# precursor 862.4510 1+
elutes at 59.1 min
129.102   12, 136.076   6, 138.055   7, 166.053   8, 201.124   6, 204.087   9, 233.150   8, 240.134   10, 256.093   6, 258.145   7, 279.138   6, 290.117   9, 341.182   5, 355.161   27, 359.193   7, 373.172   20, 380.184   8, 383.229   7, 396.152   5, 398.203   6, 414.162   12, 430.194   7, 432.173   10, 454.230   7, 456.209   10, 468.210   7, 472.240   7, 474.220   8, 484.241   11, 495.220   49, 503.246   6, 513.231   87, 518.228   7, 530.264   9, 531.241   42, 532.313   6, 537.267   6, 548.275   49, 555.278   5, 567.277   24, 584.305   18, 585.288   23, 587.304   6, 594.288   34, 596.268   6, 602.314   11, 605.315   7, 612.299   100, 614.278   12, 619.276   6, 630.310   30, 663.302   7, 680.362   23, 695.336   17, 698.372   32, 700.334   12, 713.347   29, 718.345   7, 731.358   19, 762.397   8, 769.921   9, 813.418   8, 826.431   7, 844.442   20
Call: SAVDGTVTL
Chance of being right: 60%
Runners-up: KEDTKEL 40%
Identified fragments (first sequence): 612.30 -> b7-H2O, 513.23 -> b6-H2O, 531.24 -> b6, 630.31 -> b7, 713.35 -> b8-H2O, 355.16 -> b4-H2O, 373.17 -> b4, 844.44 -> p-H2O, 731.36 -> b8, 602.31 -> a7, 233.15 -> y2, 258.15 -> b3, 605.32 -> y6, 430.19 -> b5, 359.19 -> internal GTVT, 587.30 -> y6-H2O, 201.12 -> internal TV, 503.25 -> a6

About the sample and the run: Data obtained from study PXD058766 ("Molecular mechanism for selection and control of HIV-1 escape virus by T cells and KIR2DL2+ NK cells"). Species listed for the study: Homo sapiens and Human immunodeficiency virus 1. The sample: strain: CD4.221-C*12:02; material: B lymphoblastoid cells; treatment: HIV-1 NL4-3 PolV472A infection; genotype: virus Pol V472A mutant; time: 3 days post infection; extract: HLA class I peptides (W6/32 immunoprecipitation); fraction: even fraction pool. Digestion enzyme: none used. Recorded on Q Exactive HF.